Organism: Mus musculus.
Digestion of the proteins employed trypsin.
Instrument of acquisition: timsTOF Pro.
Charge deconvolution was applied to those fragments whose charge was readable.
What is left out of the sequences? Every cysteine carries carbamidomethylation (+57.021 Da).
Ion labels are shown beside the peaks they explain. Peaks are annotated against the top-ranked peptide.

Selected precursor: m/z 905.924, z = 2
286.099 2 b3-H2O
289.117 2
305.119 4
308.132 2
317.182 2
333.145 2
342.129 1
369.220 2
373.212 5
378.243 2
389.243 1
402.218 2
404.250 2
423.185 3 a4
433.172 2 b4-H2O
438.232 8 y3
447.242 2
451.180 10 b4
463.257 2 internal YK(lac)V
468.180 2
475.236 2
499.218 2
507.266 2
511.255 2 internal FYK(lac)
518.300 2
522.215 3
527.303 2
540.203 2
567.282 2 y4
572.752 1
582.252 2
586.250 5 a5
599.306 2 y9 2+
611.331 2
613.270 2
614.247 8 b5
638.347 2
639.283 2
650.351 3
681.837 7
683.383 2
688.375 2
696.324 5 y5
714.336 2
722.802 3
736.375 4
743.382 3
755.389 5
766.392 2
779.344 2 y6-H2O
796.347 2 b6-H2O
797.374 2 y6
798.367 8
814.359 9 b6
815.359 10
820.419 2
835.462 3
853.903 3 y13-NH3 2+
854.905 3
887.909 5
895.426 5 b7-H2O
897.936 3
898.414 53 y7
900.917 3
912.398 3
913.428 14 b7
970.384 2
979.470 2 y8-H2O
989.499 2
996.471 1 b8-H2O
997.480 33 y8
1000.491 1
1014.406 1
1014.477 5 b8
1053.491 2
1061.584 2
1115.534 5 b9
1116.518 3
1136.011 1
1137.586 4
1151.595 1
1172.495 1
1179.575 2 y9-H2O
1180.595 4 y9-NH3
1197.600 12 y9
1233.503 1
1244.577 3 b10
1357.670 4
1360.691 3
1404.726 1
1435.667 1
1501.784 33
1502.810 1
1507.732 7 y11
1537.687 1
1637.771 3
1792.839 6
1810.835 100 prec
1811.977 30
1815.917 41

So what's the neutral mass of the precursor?
With 1.00728 as the proton mass, (m/z − 1.00728) × 2 = 1809.833 Da.

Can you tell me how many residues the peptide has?
Peptide length = 14 residues.

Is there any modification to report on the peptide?
Yes, list lactylation on K6.

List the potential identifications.
SSEFYK(lac)VTTEEYQK
Match probability: 0.90

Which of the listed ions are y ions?
y3, y4, y5, y6, y7, y8, y9 and y11.

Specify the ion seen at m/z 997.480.
Peak at m/z 997.480, assigned y8: the last 8 residues (VTTEEYQK), charge 1+.